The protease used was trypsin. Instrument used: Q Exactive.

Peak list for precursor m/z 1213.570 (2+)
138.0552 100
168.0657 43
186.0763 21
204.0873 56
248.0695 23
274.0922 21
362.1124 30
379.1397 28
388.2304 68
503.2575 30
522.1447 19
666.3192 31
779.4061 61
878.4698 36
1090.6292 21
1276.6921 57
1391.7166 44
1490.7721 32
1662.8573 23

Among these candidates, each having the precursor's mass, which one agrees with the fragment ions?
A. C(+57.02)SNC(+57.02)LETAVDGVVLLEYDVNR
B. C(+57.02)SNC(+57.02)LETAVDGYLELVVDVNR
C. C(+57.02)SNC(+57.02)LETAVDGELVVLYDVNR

It's C: C(+57.02)SNC(+57.02)LETAVDGELVVLYDVNR. In terms of matched b and y ions, the counts are 10 for A, 9 for B and 13 for C.

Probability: 99%
Assignments: y3 388.23 | y4 503.26 | y5 666.32 | y6 779.41 | y7 878.47 | y9 1090.63 | y11 1276.69 | y12 1391.72 | y13 1490.77 | y15 1662.86 | b2 248.07 | b3 362.11 | b4 522.14